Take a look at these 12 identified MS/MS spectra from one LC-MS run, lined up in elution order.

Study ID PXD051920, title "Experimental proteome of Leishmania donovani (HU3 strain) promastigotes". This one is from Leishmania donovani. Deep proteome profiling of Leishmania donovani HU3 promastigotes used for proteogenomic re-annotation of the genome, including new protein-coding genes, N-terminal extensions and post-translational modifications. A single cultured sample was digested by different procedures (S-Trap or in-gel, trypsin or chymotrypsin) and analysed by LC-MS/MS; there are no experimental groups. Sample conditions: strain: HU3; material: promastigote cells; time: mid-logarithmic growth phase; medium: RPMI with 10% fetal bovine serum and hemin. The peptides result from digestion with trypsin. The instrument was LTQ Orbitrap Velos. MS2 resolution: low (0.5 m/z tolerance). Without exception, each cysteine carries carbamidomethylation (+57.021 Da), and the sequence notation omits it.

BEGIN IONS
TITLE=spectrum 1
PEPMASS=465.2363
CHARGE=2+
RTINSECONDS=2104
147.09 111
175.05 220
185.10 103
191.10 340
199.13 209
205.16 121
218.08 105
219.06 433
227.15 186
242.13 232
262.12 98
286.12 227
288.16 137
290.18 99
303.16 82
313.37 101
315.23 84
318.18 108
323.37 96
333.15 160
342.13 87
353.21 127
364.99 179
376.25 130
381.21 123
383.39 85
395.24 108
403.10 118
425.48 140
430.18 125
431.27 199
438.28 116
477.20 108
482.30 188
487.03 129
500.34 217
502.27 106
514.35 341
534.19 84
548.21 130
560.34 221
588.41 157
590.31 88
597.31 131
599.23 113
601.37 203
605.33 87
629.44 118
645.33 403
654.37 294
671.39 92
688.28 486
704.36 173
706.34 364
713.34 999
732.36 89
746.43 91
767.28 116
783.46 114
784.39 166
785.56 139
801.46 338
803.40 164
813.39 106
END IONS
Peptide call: FGAGDGHLR
Chance of being right: 90%
Competing matches: -
Matched intensity: 13%
Peaks accounted for:
175.05 → y1
288.16 → y2
482.30 → y4
597.31 → y5
654.37 → y6
205.16 → b2
333.15 → b4
315.23 → b4-H2O
430.18 → b5-H2O

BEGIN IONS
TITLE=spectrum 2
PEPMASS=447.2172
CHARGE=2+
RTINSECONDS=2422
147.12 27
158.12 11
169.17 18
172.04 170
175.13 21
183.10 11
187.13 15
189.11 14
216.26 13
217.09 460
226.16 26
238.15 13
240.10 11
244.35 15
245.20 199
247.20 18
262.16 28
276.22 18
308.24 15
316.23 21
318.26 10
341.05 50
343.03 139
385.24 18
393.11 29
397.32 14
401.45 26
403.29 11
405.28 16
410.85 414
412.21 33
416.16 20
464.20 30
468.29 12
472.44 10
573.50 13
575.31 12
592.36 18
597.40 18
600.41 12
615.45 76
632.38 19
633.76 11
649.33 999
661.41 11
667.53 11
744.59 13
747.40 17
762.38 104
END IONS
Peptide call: MIGQAMDK
Chance of being right: 99%
Competing matches: -
Matched intensity: 59%
Peaks accounted for:
147.12 → y1
262.16 → y2
393.11 → y3
464.20 → y4
649.33 → y6
762.38 → y7
245.20 → b2
316.23 → y6-H2O^2+
412.21 → b4-H2O
217.09 → a2

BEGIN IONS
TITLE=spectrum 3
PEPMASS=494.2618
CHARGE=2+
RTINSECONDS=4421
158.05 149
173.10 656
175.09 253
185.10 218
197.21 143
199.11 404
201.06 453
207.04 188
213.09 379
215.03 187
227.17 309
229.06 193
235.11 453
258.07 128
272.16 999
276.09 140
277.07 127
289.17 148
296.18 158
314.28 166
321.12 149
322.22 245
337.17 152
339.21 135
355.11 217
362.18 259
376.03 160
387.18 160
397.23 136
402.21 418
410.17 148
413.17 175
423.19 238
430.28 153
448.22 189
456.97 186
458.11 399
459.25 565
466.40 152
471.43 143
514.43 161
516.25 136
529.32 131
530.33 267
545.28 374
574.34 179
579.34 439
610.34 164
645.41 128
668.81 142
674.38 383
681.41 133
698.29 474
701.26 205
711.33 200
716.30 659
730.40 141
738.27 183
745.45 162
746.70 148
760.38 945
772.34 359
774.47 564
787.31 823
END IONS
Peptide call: SILTDADPR
Chance of being right: 99%
Competing matches: -
Matched intensity: 35%
Peaks accounted for:
175.09 → y1
272.16 → y2
387.18 → y3
458.11 → y4
674.38 → y6
787.31 → y7
201.06 → b2
314.28 → b3
530.33 → b5
716.30 → b7
158.05 → y1-NH3
296.18 → b3-H2O
397.23 → b4-H2O
698.29 → b7-H2O
173.10 → a2

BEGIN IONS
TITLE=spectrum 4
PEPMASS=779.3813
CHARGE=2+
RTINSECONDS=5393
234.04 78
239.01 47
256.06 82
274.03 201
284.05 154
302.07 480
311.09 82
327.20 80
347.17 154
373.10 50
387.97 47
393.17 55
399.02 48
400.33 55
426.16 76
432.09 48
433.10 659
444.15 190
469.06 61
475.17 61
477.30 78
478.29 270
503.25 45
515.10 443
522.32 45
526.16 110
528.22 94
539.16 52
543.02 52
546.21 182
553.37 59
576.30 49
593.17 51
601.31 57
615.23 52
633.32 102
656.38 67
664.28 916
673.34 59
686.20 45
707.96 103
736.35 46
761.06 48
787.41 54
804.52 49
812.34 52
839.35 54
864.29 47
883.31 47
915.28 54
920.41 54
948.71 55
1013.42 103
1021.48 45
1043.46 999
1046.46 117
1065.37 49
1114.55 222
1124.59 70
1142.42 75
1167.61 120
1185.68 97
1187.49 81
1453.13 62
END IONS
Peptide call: DDAAAAPAAEVVSSAGR
Chance of being right: 99%
Competing matches: -
Matched intensity: 52%
Peaks accounted for:
477.30 → y5
576.30 → y6
804.52 → y8
1043.46 → y11
522.32 → y11^2+
1114.55 → y12
1185.68 → y13
664.28 → y15^2+
302.07 → b3
373.10 → b4
444.15 → b5
515.10 → b6
883.31 → b10
787.41 → y8-NH3
1167.61 → y13-H2O
284.05 → b3-H2O
426.16 → b5-H2O
736.35 → b9-H2O
274.03 → a3

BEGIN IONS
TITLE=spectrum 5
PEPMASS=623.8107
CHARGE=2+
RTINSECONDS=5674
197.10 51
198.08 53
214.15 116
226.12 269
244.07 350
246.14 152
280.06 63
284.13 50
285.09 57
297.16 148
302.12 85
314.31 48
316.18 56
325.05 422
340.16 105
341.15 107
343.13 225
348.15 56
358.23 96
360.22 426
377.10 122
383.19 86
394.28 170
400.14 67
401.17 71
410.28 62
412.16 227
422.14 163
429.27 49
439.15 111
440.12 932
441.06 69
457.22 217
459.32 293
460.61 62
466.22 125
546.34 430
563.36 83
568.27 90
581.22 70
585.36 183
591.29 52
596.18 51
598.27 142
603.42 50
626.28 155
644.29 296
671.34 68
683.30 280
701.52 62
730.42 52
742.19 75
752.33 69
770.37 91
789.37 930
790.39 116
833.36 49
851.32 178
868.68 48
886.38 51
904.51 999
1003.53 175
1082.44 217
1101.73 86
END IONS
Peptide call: ENVDWGSVNVK
Chance of being right: 99%
Competing matches: -
Matched intensity: 65%
Peaks accounted for:
246.14 → y2
360.22 → y3
459.32 → y4
546.34 → y5
603.42 → y6
302.12 → y6^2+
789.37 → y7
904.51 → y8
1003.53 → y9
244.07 → b2
343.13 → b3
644.29 → b5
585.36 → y6-H2O
886.38 → y8-H2O
226.12 → b2-H2O
325.05 → b3-H2O
440.12 → b4-H2O
626.28 → b5-H2O
683.30 → b6-H2O
770.37 → b7-H2O
1082.44 → b10-H2O
790.39 → y7 iso1

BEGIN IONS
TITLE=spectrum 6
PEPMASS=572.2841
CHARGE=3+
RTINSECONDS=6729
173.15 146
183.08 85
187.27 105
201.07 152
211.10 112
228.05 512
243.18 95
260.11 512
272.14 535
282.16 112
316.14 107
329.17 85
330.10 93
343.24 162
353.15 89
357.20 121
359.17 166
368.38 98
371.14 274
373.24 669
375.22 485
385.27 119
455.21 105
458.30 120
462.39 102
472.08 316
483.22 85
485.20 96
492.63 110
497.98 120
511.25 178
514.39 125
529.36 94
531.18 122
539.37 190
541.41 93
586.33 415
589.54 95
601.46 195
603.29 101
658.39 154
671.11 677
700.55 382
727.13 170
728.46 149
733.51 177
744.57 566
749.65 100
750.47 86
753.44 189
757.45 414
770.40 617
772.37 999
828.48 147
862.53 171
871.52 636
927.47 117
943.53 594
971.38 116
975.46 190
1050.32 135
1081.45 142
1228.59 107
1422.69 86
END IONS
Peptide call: INFPNGDMVGHTGDLK
Chance of being right: 90%
Competing matches: -
Matched intensity: 30%
Peaks accounted for:
260.11 → y2
727.13 → y7
744.57 → y14^2+
228.05 → b2
472.08 → b4
586.33 → b5
728.46 → b14^2+
243.18 → y2-NH3
211.10 → b2-NH3
455.21 → b4-NH3
514.39 → b10-H2O^2+
357.20 → b3-H2O or y3-H2O
375.22 → y3 or b3
671.11 → y13^2+ or b13^2+

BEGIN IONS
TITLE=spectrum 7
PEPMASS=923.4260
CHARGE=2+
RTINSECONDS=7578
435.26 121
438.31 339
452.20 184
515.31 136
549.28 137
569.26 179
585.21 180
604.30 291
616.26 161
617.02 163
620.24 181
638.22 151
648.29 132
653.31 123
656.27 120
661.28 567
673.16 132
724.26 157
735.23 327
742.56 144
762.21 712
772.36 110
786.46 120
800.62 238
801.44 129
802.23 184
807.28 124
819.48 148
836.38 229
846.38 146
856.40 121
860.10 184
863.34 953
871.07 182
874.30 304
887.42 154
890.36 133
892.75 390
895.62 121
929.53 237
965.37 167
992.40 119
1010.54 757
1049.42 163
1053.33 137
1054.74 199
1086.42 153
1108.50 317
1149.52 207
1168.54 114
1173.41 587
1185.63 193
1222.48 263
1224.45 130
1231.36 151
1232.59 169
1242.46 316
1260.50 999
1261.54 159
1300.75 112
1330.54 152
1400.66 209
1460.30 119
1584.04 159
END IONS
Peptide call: GTAENLSYFTTGPDNMK
Chance of being right: 90%
Competing matches: -
Matched intensity: 46%
Protein: Uncharacterized protein (CGC20_35465, A0A0R6XPC0)
Species: Leishmania donovani
Peaks accounted for:
604.30 → y5
661.28 → y6
762.21 → y7
863.34 → y8
1010.54 → y9
1173.41 → y10
1260.50 → y11
673.16 → b7
836.38 → b8
1185.63 → b11
1242.46 → b12
846.38 → y8-NH3
992.40 → y9-H2O
569.26 → b6-NH3
656.27 → b7-NH3
965.37 → b9-H2O
1168.54 → b11-NH3
1224.45 → b12-H2O
1261.54 → y11 iso1

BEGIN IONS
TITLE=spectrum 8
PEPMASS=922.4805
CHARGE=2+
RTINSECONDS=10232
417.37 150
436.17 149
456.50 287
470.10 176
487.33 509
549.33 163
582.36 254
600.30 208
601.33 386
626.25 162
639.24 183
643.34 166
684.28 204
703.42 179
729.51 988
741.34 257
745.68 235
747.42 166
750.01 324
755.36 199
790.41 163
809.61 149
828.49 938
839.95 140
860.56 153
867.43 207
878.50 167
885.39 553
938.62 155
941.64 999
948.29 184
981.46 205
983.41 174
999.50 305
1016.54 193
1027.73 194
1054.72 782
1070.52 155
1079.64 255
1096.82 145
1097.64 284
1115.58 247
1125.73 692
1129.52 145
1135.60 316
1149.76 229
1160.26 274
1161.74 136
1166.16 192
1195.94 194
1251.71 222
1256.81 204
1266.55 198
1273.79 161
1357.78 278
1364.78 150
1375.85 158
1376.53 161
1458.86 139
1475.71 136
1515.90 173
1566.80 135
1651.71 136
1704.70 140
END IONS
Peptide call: GDENDTSAIIVEIAQLR
Chance of being right: 90%
Competing matches: -
Matched intensity: 44%
Peaks accounted for:
487.33 → y4
600.30 → y5
729.51 → y6
828.49 → y7
941.64 → y8
1054.72 → y9
1125.73 → y10
790.41 → b8
1016.54 → b10
1115.58 → b11
1357.78 → b13
582.36 → y5-H2O
885.39 → b9-H2O
999.50 → b10-NH3
1097.64 → b11-H2O

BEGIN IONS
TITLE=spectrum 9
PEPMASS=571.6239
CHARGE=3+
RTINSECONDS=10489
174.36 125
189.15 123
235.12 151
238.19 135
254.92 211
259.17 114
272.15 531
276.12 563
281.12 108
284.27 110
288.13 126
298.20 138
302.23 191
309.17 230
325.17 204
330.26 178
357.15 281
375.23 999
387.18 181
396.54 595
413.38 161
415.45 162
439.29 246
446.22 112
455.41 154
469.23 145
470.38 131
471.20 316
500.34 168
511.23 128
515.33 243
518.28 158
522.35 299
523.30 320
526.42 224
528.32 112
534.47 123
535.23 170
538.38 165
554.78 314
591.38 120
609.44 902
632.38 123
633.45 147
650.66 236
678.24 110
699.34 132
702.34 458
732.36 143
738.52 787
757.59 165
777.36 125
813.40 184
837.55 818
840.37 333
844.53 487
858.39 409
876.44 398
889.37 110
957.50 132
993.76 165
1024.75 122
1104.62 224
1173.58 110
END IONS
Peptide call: EFAGSVEGVVESFVTR
Chance of being right: 99%
Competing matches: -
Matched intensity: 40%
Peaks accounted for:
276.12 → y2
375.23 → y3
522.35 → y4
609.44 → y5
738.52 → y6
837.55 → y7
591.38 → b6
777.36 → b8
876.44 → b9
1104.62 → b11
330.26 → b3-H2O
387.18 → b4-H2O
702.34 → b7-H2O
957.50 → b10-H2O
1173.58 → b12-H2O
259.17 → b2-H2O or y2-NH3

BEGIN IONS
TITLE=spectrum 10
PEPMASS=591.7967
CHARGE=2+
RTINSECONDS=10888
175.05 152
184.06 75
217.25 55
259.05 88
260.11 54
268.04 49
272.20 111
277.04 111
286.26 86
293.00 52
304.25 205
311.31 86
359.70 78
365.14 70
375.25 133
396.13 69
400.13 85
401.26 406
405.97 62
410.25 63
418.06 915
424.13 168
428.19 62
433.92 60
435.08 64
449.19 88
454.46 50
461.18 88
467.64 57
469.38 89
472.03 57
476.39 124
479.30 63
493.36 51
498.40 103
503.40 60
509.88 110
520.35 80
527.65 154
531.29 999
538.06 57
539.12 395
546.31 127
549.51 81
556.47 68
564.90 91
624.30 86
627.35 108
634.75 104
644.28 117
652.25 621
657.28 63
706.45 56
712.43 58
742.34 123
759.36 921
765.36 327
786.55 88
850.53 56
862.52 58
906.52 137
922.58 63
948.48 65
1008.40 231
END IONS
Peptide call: [+42.0106]-SFFDLLNER
Chance of being right: 99%
Competing matches: -
Matched intensity: 61%
Peaks accounted for:
175.05 → y1
304.25 → y2
418.06 → y3
531.29 → y4
644.28 → y5
759.36 → y6
906.52 → y7
277.04 → b2
424.13 → b3
539.12 → b4
652.25 → b5
765.36 → b6
1008.40 → b8
400.13 → y3-H2O
627.35 → y5-NH3
742.34 → y6-NH3
259.05 → b2-H2O
396.13 → a3
624.30 → a5

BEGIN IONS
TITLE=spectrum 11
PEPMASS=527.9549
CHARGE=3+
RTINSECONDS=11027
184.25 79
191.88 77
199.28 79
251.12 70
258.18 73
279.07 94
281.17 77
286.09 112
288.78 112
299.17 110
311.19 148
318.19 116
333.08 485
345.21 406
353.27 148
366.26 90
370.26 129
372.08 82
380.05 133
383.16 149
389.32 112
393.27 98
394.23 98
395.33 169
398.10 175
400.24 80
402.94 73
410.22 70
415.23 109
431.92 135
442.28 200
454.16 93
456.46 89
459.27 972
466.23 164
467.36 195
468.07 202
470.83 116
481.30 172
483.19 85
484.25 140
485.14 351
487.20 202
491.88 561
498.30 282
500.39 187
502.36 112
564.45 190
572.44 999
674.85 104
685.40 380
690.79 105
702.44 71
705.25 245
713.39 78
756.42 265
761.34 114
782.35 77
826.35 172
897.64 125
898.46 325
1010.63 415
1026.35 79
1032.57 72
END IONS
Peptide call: [+42.0106]-MDSSHLIALLNGLR
Chance of being right: 99%
Competing matches: -
Matched intensity: 37%
Peaks accounted for:
345.21 → y3
459.27 → y4
572.44 → y5
685.40 → y6
756.42 → y7
491.88 → y9^2+
402.94 → y11^3+
713.39 → b6
826.35 → b7
1010.63 → b9

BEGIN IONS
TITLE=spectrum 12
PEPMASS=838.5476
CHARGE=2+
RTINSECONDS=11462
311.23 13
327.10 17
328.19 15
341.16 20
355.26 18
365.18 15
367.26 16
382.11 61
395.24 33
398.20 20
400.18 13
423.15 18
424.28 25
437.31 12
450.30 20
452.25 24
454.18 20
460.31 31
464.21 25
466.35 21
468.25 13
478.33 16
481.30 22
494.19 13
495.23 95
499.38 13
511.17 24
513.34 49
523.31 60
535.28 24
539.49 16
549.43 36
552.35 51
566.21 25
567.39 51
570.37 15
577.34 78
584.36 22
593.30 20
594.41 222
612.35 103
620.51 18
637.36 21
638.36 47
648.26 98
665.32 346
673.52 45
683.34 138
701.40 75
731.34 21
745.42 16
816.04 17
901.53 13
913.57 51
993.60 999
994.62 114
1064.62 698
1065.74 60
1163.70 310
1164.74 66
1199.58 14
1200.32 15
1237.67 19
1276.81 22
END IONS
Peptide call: ATINLVAPPILISLLK
Chance of being right: 90%
Competing matches: -
Matched intensity: 72%
Peaks accounted for:
460.31 → y4
993.60 → y9
1064.62 → y10
1163.70 → y11
1276.81 → y12
513.34 → b5
612.35 → b6
683.34 → b7
382.11 → b4-H2O
495.23 → b5-H2O
594.41 → b6-H2O
665.32 → b7-H2O
584.36 → a6
994.62 → y9 iso1
1065.74 → y10 iso1
1164.74 → y11 iso1